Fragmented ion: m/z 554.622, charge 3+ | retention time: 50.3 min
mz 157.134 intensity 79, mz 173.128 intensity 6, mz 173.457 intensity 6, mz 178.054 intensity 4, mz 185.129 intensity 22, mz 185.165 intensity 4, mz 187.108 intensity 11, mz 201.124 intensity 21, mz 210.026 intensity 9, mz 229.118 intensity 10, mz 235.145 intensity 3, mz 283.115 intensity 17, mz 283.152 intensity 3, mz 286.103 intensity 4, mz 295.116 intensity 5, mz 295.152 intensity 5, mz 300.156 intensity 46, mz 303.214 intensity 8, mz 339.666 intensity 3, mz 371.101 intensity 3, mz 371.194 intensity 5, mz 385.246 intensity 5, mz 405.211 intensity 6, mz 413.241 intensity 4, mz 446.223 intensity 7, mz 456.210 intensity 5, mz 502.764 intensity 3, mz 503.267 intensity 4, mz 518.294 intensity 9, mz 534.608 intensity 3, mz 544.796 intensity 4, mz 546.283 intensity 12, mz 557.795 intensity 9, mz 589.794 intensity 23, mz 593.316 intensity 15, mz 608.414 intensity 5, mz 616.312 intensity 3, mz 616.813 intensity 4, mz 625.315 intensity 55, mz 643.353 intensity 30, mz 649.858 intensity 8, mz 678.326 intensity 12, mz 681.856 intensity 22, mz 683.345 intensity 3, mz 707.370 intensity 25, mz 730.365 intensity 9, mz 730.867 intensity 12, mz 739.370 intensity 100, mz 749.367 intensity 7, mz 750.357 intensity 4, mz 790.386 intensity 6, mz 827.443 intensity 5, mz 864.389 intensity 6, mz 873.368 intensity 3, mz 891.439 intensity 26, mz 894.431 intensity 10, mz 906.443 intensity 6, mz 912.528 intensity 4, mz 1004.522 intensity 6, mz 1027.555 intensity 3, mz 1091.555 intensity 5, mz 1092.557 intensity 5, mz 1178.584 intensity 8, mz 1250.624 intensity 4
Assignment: AIDIASSITM[+15.9949]PQDRK
Assignment confidence: secure, 99%
Runners-up: n/a
Explained intensity: 78% | Bond coverage: 10 of 14 | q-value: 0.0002 | Measured neutral mass: 1660.844 Da | Residues whose order the peaks leave open: A1-I2, P11-D13, R14-K15
Fragment matches:
157.134: a2
173.128: internal-SI-CO
185.129: b2
201.124: internal-SI
229.118: internal-ID
300.156: b3
303.214: y2
385.246: a4
413.241: b4
446.223: y7(2+)
502.764: y8(2+)
503.267: y8(2+)+i
546.283: y9(2+)
557.795: y10-CH4SO(2+)
589.794: y10(2+)
593.316: y11-CH4SO(2+)
616.312: y11-H2O(2+)
616.813: y11-H2O(2+)+i
625.315: y11(2+)
643.353: y5
649.858: y12-CH4SO(2+)
681.856: y12(2+)
707.370: y13-CH4SO(2+)
730.365: y13-H2O(2+)
730.867: y13-H2O(2+)+i
739.370: y13(2+)
749.367: b14-H2O(2+)
790.386: y6
827.443: y7-CH4SO
891.439: y7
1004.522: y8
1027.555: y9-CH4SO
1091.555: y9
1092.557: y9+i
1178.584: y10

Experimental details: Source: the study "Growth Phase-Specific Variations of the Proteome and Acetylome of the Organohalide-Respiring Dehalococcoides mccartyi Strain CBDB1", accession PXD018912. The sample originates from Dehalococcoides mccartyi CBDB1. Proteins were digested with trypsin.